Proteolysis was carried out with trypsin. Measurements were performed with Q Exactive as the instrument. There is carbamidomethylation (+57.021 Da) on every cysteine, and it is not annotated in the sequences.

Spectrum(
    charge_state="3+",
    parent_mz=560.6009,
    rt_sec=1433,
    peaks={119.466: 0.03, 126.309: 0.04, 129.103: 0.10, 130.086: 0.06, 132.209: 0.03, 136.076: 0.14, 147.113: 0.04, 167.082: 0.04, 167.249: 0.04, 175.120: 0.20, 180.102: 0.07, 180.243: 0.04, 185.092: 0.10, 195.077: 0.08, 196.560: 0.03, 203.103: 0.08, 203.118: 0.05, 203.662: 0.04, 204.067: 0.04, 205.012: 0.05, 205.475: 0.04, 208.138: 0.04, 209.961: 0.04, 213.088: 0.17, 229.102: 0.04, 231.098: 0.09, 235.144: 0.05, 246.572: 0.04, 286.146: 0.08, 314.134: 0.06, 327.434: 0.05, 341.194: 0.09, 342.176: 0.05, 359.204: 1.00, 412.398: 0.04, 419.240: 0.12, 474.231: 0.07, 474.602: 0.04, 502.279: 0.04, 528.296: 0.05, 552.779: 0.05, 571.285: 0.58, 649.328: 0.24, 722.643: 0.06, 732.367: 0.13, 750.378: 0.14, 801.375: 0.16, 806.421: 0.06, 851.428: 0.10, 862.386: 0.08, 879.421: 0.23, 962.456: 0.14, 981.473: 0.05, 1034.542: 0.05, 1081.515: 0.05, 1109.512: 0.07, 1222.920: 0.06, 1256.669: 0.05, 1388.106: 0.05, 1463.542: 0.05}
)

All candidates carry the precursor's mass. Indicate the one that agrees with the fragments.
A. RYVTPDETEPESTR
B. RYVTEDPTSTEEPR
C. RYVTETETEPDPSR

Option C. For the b and y ions, the match counts are 4 for A, 4 for B and 11 for C.

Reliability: 99%
Peak labels: y3 359.204 | y5 571.285 | b5 649.328 | b7 879.421 | y1 175.120 | int(PD) 213.088 | y7 801.375 | immonium Y 136.076 | b6 750.378 | b8-H2O 962.456 | b6-H2O 732.367 | b3 419.240 | int(PS) 185.092 | a7 851.428 | int(TE) 231.098 | y3-H2O 341.194 | int(TE-CO) 203.103 | y5^2 286.146 | y4 474.231 | b9 1109.512 | a9 1081.515 | y3-NH3 342.176 | int(PS-H2O) 167.082 | b4-H2O 502.279